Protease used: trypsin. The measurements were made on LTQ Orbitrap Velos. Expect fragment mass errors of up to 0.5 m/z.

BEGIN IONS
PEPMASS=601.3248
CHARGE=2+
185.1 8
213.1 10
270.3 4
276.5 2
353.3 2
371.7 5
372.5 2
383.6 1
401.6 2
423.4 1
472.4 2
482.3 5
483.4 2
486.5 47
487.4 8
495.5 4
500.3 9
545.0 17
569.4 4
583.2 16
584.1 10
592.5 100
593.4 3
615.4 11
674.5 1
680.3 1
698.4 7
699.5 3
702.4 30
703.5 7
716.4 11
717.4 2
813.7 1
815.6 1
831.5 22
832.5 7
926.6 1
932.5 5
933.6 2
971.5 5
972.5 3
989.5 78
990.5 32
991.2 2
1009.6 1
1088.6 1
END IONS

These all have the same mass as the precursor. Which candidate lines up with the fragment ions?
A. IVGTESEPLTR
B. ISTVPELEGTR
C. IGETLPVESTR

Best fit: A

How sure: 99%
Ions assigned:
- 592.5: prec-H2O++
- 989.5: y9+
- 486.5: y4+
- 990.5: y9+ isotope
- 702.4: y6+
- 831.5: y7+
- 545.0: y10++
- 615.4: y5+
- 716.4: b7+
- 213.1: b2+
- 500.3: b5+
- 487.4: y4+ isotope
- 185.1: a2+
- 698.4: b7-H2O+
- 703.5: y6+ isotope
- 832.5: y7+ isotope
- 482.3: b5-H2O+
- 932.5: y8+
- 971.5: y9-H2O+
- 495.5: y9++
- 270.3: b3+
- 569.4: b6-H2O+
- 699.5: b7-H2O+ isotope
- 717.4: b7+ isotope
- 483.4: b5-H2O+ isotope
- 353.3: b4-H2O+
- 933.6: y8+ isotope
- 926.6: b9+